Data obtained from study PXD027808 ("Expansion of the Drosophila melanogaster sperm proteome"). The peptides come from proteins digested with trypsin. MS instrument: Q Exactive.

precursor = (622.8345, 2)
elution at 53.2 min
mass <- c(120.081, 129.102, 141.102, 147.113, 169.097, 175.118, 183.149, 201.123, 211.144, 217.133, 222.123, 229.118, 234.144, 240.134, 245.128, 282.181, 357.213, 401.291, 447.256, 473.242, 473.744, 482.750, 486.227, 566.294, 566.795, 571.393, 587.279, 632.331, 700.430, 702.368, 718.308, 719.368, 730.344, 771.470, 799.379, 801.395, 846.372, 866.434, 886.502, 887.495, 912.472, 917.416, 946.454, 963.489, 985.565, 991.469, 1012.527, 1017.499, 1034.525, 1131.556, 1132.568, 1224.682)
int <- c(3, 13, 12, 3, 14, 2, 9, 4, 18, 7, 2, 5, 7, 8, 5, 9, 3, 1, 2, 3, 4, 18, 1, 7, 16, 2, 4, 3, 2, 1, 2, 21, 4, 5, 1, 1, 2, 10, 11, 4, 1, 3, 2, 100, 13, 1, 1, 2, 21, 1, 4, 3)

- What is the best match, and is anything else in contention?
  1. IPAPFSGQNVSK | 99%

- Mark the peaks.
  {"963.489": "y9", "1034.525": "y10", "719.368": "y7", "211.144": "b2", "169.097": "int PA", "129.102": "y1-H2O", "141.102": "int PA-CO", "866.434": "y8", "282.181": "b3", "183.149": "a2", "234.144": "y2", "566.294": "y11 2+", "217.133": "int PF-CO", "245.128": "int PF", "632.331": "y6", "473.242": "y9-H2O 2+", "120.081": "immonium F", "147.113": "y1", "447.256": "y4", "1017.499": "y10-NH3", "946.454": "y9-NH3"}
Likely also present: EKVDAEAVLIR (2+), giving y1 175.118, b3 357.213, y5 571.393, y6 700.430, y7 771.470, y8 886.502, y9 985.565